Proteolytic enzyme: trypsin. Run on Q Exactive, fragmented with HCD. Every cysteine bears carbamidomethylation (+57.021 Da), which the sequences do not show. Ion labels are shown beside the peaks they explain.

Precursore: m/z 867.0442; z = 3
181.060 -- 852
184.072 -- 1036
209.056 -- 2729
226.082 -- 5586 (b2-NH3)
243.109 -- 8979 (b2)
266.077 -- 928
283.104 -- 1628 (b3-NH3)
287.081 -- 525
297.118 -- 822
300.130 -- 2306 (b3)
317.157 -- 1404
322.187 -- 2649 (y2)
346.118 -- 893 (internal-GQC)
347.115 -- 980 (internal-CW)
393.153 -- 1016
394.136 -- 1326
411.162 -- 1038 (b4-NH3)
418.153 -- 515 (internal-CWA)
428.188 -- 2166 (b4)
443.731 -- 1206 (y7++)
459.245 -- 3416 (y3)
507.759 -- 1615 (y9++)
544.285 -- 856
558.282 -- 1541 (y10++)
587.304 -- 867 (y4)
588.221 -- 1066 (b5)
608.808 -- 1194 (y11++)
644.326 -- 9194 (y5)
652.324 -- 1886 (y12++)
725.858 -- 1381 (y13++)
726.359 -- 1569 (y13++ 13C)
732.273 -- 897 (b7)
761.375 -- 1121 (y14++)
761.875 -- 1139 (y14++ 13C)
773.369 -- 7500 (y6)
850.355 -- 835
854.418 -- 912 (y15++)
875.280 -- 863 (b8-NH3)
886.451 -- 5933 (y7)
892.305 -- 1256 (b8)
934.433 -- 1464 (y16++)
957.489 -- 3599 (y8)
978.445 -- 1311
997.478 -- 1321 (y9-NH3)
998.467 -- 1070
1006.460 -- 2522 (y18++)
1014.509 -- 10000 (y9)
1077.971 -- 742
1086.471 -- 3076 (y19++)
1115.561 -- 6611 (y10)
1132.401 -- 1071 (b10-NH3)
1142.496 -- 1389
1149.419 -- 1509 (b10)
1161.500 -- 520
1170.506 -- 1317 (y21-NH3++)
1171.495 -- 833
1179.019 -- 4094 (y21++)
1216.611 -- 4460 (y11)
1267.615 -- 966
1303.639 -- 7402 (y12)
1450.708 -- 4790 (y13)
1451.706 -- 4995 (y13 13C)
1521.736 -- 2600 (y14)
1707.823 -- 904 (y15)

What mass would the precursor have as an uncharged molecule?
Multiplying (m/z − 1.00728) by 3 gives a neutral mass of 2598.111 Da.

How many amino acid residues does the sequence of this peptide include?
The peptide has 23 residues.

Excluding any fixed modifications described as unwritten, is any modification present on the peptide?
No, nothing to report.

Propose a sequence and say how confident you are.
NQGQCGSCWAFSTTGALEGQHFR
ID confidence: 99%
Not ruled out: n/a

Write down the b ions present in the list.
b2, b3, b4, b5, b7, b8 and b10.

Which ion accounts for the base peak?
The peak at m/z 1014.509 is y9: the last 9 residues (GALEGQHFR), charge 1+.